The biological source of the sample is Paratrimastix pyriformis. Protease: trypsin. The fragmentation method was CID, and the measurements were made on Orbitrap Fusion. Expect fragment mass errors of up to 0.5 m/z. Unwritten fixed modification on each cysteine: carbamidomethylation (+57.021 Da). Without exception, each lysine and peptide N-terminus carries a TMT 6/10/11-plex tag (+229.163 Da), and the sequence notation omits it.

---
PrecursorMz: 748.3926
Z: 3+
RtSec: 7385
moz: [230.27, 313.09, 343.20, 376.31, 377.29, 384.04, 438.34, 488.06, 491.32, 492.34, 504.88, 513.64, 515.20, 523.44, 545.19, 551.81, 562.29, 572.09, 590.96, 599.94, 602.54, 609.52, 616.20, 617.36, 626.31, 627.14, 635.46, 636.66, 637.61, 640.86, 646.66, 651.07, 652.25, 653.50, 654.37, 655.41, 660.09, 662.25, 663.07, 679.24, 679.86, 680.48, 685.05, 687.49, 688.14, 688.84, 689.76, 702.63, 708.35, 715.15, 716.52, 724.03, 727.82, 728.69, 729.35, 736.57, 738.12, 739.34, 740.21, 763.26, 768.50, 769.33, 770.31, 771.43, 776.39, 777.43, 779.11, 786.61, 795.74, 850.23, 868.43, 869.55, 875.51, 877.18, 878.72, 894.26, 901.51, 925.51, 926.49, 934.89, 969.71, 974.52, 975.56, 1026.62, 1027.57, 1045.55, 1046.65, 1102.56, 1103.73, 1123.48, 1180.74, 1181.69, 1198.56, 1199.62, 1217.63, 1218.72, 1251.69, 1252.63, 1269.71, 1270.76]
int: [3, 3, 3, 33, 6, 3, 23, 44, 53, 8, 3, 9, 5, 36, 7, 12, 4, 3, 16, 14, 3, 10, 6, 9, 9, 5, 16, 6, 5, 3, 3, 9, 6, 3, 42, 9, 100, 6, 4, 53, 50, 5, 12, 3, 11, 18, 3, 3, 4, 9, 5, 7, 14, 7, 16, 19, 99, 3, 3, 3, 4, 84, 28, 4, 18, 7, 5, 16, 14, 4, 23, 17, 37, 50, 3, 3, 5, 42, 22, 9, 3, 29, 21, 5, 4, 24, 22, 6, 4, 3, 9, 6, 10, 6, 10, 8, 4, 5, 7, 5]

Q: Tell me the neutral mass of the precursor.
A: In daltons, 2242.156, from (m/z − 1.00728) × 3.

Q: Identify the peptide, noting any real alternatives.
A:
* VDAFNVVAGDTGVDYDK (firm, 99%)

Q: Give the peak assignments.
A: 376.31 = y1+ | 377.29 = y1+ isotope | 438.34 = b6++ | 491.32 = y2+ | 492.34 = y2+ isotope | 515.20 = b3+ | 523.44 = b8++ | 551.81 = b9++ | 590.96 = y9-H2O++ | 599.94 = y9++ | 609.52 = b10++ | 626.31 = y10-H2O++ | 635.46 = y10++ | 651.07 = b11-H2O++ | 654.37 = y3+ | 655.41 = y3+ isotope | 660.09 = b11++ | 685.05 = y11++ | 688.84 = b12++ | 738.12 = b13++ | 769.33 = y4+ | 770.31 = y4+ isotope | 776.39 = b5+ | 777.43 = b5+ isotope | 786.61 = b14-H2O++ | 795.74 = b14++ | 868.43 = y5+ | 875.51 = b6+ | 877.18 = b15++ | 925.51 = y6+ | 926.49 = y6+ isotope | 934.89 = b16++ | 974.52 = b7+ | 975.56 = b7+ isotope | 1026.62 = y7+ | 1045.55 = b8+ | 1102.56 = b9+ | 1103.73 = b9+ isotope | 1198.56 = y9+ | 1217.63 = b10+ | 1218.72 = b10+ isotope | 1269.71 = y10+ | 1270.76 = y10+ isotope

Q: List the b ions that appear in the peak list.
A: b3, b5, b6, b7, b8, b9, b10, b11, b12, b13, b14, b15 and b16.